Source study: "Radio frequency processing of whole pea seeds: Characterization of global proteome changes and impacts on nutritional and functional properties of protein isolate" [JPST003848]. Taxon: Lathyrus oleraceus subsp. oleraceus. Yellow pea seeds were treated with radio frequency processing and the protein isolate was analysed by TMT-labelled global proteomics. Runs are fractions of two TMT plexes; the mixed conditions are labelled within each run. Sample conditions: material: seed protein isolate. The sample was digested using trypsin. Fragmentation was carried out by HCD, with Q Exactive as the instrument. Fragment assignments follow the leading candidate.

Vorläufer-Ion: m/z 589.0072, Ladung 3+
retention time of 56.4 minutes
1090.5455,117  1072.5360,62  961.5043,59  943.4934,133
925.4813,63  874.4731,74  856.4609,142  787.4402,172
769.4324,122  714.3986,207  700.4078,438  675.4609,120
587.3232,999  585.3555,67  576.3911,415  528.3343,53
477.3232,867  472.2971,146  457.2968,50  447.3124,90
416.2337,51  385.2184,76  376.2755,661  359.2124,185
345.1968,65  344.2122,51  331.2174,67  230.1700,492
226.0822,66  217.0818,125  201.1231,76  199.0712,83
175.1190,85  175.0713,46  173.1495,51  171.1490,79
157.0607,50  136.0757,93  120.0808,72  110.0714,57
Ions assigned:
ion	m/z
y1	376.2755
y2	477.3232
y3	576.3911
y4	675.4609
b1	359.2124
b2	472.2971
b3	587.3232
b4	700.4078
b5	787.4402
b6	874.4731
b7	961.5043
b8	1090.5455
b5-18	769.4324
b6-18	856.4609
b7-18	943.4934
b8-18	1072.5360
a1	331.2174
int SS-18	157.0607
int SS	175.0713
int SE-18	199.0712
int LS	201.1231
int SE	217.0818
intact tag	230.1700
Proposed peptide: (tmt)-ELDLSSSEVVTK(tmt), probability 0.99
PTMs: a TMT 6/10/11-plex tag on the N-terminus and a TMT 6/10/11-plex tag on K12
Molecular formula: C71[13C]8H135N15[15N]2O27
Calculated mass: 1763.9922 Da
Intensity explained: 82%
Cleavages seen: 11 of 11
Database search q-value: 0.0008
Protein match: ERBB-3 BINDING PROTEIN 1 (KIW84_034129, A0A9D5B4S1)
Position in protein: 10-21
Protein's organism: Pisum sativum
Observed mass: 1764.000 Da